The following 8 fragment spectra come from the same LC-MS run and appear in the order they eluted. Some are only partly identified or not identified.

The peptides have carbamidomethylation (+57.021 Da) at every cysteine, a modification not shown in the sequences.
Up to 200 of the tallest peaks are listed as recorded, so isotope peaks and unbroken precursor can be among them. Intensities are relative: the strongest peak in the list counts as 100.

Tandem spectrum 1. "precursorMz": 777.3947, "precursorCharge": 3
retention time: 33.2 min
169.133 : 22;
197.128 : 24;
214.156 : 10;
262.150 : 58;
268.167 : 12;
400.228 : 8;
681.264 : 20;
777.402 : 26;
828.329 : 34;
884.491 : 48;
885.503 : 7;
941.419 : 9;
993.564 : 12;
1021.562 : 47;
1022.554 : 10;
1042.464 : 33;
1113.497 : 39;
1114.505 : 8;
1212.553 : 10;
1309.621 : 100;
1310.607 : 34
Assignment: RKDLTAAQHPVATLFGCSDSR
Certainty: 99%
Other possibilities: nothing close
Fragment matches: 169.133 [internal-PV-CO], 197.128 [internal-PV], 262.150 [y(2)], 268.167 [internal-PVA], 400.228 [b(3)], 681.264 [y(6)], 828.329 [y(7)], 884.491 [b(8)], 941.419 [y(8)], 1021.562 [b(9)], 1042.464 [y(9)], 1113.497 [y(10)], 1114.505 [y(10) iso1], 1212.553 [y(11)], 1309.621 [y(12)]

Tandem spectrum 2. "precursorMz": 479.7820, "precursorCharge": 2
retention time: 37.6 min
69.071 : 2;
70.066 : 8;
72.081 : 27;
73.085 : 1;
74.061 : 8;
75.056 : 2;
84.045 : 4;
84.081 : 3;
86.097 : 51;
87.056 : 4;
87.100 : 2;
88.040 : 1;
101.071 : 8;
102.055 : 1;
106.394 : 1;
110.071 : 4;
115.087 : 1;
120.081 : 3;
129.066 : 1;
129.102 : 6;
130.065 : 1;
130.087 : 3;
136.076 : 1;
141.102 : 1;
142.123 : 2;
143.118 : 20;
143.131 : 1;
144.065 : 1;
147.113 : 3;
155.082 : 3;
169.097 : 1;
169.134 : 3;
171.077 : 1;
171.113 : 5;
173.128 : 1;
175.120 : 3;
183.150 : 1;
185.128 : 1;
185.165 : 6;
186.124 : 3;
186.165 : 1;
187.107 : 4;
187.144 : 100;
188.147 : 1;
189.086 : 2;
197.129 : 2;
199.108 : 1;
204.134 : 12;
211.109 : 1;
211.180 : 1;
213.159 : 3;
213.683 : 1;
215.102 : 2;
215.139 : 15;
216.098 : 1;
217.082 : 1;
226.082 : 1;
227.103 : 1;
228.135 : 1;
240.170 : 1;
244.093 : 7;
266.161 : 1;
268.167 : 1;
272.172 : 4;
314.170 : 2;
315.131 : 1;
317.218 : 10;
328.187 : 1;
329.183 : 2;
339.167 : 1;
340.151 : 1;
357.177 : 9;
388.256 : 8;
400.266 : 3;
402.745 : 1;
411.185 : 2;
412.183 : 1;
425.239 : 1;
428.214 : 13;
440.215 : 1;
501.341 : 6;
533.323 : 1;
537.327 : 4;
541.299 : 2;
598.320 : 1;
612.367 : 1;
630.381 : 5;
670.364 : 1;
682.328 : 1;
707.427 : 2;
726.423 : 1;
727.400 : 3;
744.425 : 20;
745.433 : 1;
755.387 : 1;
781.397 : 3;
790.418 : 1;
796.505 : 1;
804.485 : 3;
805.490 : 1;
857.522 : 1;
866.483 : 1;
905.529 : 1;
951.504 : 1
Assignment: TLNELAIGK
Certainty: 99%
Other possibilities: nothing close
Fragment matches: 74.061 [a(1)], 84.045 [immonium E-H2O], 84.081 [immonium K-NH3], 86.097 [immonium L/I], 87.056 [immonium N], 87.100 [immonium L/I iso1], 102.055 [immonium E], 129.102 [y(1)-H2O], 130.087 [y(1)-NH3], 143.118 [internal-IG-CO], 147.113 [y(1)], 171.113 [internal-IG], 185.128 [internal-LA], 186.124 [y(2)-H2O], 187.107 [y(2)-NH3], 187.144 [a(2)], 188.147 [a(2) iso1], 197.129 [b(2)-H2O], 204.134 [y(2)], 215.139 [b(2)], 216.098 [internal-NE-CO], 226.082 [internal-NE-H2O], 228.135 [internal-LN], 244.093 [internal-NE], 314.170 [internal-ELA], 317.218 [y(3)], 329.183 [b(3)], 339.167 [internal-LNE-H2O], 357.177 [internal-LNE], 388.256 [y(4)], 428.214 [internal-NELA], 440.215 [b(4)-H2O], 501.341 [y(5)], 612.367 [y(6)-H2O], 630.381 [y(6)], 727.400 [y(7)-NH3], 744.425 [y(7)], 745.433 [y(7) iso1]

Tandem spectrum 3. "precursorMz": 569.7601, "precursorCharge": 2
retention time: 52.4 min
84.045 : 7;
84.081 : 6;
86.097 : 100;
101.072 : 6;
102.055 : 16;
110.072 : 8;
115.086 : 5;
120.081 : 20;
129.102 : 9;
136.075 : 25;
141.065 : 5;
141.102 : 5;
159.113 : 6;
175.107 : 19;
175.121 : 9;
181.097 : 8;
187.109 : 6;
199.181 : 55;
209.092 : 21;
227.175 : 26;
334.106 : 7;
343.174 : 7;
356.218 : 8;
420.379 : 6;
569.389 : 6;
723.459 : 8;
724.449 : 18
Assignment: LIEMGM[+15.9949]EGSVG
Certainty: 45%
Other possibilities: LIEM[+15.9949]GMEGSVG [40%]
Fragment matches for the first candidate: 84.045 [immonium E-H2O], 86.097 [immonium L/I], 102.055 [immonium E], 159.113 [internal-SV-CO], 175.107 [y(2)], 187.109 [internal-SV], 199.181 [a(2)], 227.175 [b(2)], 334.106 [internal-GM[+15.9949]E], 356.218 [b(3)]

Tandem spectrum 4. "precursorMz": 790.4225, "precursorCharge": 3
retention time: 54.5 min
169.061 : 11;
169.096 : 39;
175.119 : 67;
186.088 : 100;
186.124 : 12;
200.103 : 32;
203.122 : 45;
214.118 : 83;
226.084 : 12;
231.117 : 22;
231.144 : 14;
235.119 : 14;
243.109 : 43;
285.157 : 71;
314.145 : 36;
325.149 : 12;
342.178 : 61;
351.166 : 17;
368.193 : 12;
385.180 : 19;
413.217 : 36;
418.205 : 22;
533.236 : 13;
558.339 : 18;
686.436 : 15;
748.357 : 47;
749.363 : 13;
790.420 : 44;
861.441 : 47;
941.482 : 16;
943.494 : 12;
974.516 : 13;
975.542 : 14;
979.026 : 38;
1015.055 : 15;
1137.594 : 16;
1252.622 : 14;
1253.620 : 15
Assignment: VNQAAQEATAIRTEAEKGAAALR
Certainty: 90%
Other possibilities: nothing close
Fragment matches: 175.119 [y(1)], 186.124 [a(2)], 200.103 [internal-GAA], 214.118 [b(2)], 314.145 [internal-NQA], 325.149 [b(3)-NH3], 342.178 [b(3)], 385.180 [internal-NQAA], 413.217 [b(4)], 558.339 [y(6)], 686.436 [y(7)], 790.420 [precursor^3], 943.494 [y(18)^2], 979.026 [y(19)^2]

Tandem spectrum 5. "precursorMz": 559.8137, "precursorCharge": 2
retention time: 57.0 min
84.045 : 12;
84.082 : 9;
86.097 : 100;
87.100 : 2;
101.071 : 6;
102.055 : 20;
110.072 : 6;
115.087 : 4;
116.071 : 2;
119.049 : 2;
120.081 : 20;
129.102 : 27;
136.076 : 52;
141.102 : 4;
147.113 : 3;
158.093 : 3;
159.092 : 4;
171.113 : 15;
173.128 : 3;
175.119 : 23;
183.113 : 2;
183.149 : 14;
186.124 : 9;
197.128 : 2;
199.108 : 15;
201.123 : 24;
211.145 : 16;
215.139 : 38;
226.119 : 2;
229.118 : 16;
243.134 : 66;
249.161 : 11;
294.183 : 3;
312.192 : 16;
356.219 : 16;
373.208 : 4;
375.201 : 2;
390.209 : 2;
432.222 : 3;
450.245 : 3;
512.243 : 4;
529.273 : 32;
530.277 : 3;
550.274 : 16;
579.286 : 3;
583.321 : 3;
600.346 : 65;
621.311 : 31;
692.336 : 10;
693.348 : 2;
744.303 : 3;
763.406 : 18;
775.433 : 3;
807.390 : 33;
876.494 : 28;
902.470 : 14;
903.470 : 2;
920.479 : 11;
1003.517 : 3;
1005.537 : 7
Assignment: IELYPLSQR
Certainty: 99%
Other possibilities: nothing close
Fragment matches: 84.045 [immonium E-H2O], 86.097 [immonium L/I], 87.100 [immonium L/I iso1], 101.071 [immonium Q], 102.055 [immonium E], 136.076 [immonium Y], 158.093 [y(1)-NH3], 173.128 [internal-LS-CO], 175.119 [y(1)], 183.113 [internal-LS-H2O], 183.149 [internal-PL-CO], 201.123 [internal-LS], 211.145 [internal-PL], 215.139 [a(2)], 243.134 [b(2)], 356.219 [b(3)], 373.208 [y(6)-H2O^2], 390.209 [y(3)], 583.321 [y(5)-NH3], 600.346 [y(5)], 763.406 [y(6)], 876.494 [y(7)], 1005.537 [y(8)]

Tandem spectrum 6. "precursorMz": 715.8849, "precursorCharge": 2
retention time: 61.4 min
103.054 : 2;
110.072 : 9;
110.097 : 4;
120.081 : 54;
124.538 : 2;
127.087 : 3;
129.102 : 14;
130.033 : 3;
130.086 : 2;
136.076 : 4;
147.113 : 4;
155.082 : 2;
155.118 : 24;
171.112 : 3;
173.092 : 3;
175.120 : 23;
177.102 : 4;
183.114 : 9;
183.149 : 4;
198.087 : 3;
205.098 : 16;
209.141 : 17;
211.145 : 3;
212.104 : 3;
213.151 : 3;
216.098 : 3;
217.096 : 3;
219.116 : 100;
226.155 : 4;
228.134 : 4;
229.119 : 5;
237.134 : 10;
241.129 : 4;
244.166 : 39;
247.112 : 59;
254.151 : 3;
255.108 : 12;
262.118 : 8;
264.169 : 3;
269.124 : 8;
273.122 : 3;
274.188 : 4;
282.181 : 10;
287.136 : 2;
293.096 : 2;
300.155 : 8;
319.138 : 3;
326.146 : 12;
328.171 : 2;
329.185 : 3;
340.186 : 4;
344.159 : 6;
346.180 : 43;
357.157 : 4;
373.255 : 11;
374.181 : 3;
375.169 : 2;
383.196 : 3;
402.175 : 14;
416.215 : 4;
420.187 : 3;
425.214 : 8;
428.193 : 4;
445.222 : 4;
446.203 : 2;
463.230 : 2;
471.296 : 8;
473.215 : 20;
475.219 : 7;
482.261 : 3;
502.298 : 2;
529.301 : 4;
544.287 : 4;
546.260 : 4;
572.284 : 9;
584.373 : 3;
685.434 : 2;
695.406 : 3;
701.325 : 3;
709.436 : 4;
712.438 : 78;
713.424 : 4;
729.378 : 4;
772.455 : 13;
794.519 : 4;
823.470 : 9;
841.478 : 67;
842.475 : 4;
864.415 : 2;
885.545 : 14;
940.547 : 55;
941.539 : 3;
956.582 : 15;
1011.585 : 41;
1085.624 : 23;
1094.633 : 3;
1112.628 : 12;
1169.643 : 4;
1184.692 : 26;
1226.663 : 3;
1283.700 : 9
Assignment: FGGGTAVEPLEVVR
Certainty: 99%
Other possibilities: nothing close
Fragment matches: 120.081 [immonium F], 155.082 [internal-TA-H2O], 171.112 [internal-AV], 173.092 [internal-TA], 175.120 [y(1)], 177.102 [a(2)], 183.149 [internal-PL-CO], 198.087 [internal-GGT-H2O], 205.098 [b(2)], 211.145 [internal-PL], 216.098 [internal-GGT], 229.119 [internal-VE], 262.118 [b(3)], 273.122 [internal-GGGT], 274.188 [y(2)], 287.136 [internal-GGTA], 300.155 [internal-AVE], 319.138 [b(4)], 329.185 [internal-GTAV], 340.186 [internal-EPL], 373.255 [y(3)], 402.175 [b(5)-H2O], 420.187 [b(5)], 473.215 [b(6)-H2O], 502.298 [y(4)], 572.284 [b(7)-H2O], 695.406 [y(6)-NH3], 701.325 [b(8)-H2O], 712.438 [y(6)], 823.470 [y(7)-H2O], 841.478 [y(7)], 842.475 [y(7) iso1], 940.547 [y(8)], 1011.585 [y(9)], 1094.633 [y(10)-H2O], 1112.628 [y(10)], 1169.643 [y(11)], 1226.663 [y(12)], 1283.700 [y(13)]
Probably mixed in: M[+15.9949]VVEAISTINIPK [z=2] - 147.113 [y(1)], 244.166 [y(2)], 247.112 [b(2)], 346.180 [b(3)], 471.296 [y(4)], 475.219 [b(4)], 546.260 [b(5)], 584.373 [y(5)], 772.455 [y(7)], 885.545 [y(8)], 956.582 [y(9)], 1085.624 [y(10)], 1184.692 [y(11)]

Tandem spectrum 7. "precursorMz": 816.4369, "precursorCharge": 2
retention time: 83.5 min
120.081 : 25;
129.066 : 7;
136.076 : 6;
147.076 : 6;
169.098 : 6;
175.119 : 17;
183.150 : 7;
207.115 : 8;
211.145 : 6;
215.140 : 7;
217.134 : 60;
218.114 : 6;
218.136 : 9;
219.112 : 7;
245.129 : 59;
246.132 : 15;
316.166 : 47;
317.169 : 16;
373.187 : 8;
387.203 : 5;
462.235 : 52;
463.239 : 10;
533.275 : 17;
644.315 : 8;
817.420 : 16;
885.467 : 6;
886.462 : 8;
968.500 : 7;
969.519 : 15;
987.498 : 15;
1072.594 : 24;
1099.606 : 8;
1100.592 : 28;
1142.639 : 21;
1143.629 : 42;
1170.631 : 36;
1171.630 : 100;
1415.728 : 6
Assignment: RMLQDAGITIAPFAGA
Certainty: 90%
Other possibilities: nothing close
Fragment matches: 120.081 [immonium F], 129.066 [y(2)-H2O], 147.076 [y(2)], 218.114 [y(3)], 316.166 [internal-APF], 317.169 [internal-APF iso1], 373.187 [internal-PFAG], 387.203 [internal-APFA], 462.235 [y(5)], 463.239 [y(5) iso1], 533.275 [y(6)], 644.315 [b(5)], 885.467 [b(8)], 968.500 [b(9)-H2O], 1099.606 [b(10)], 1142.639 [a(11)], 1170.631 [b(11)]

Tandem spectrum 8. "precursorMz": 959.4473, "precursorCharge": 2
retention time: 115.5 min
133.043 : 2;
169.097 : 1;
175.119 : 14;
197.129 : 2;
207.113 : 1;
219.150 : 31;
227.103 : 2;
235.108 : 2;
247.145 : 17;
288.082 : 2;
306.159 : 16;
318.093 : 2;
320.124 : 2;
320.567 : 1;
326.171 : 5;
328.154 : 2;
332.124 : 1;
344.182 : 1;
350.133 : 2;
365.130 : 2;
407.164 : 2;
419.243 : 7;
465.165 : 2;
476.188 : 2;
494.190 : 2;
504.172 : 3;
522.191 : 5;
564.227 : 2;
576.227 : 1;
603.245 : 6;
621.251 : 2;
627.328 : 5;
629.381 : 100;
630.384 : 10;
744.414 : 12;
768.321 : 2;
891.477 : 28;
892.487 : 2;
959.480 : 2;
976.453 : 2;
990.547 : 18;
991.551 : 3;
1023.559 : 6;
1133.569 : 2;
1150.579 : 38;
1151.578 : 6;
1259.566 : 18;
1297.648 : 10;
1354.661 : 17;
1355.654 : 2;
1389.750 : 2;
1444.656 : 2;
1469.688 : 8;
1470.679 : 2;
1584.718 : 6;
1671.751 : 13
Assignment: VFSDDGFCVFDPLIMR
Certainty: 99%
Other possibilities: nothing close
Fragment matches: 133.043 [immonium C(cam)], 175.119 [y(1)], 207.113 [internal-FS-CO], 219.150 [a(2)], 235.108 [internal-FS], 247.145 [b(2)], 288.082 [internal-DDG], 306.159 [y(2)], 318.093 [internal-SDD], 320.124 [internal-DGF], 326.171 [internal-DPL], 332.124 [internal-FSD-H2O], 350.133 [internal-FSD], 365.130 [internal-GFC], 419.243 [y(3)], 465.165 [internal-FSDD], 564.227 [b(5)], 603.245 [b(6)-H2O], 621.251 [b(6)], 629.381 [y(5)], 630.384 [y(5) iso1], 744.414 [y(6)], 768.321 [b(7)], 891.477 [y(7)], 892.487 [y(7) iso1], 990.547 [y(8)], 991.551 [y(8) iso1], 1150.579 [y(9)], 1151.578 [y(9) iso1], 1297.648 [y(10)], 1354.661 [y(11)], 1355.654 [y(11) iso1], 1469.688 [y(12)], 1470.679 [y(12) iso1], 1584.718 [y(13)], 1671.751 [y(14)]

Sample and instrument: Sample: Microbacterium sp. Recorded for this sample: strain: HG3. Proteolysis: trypsin. Data were collected on Q Exactive HF.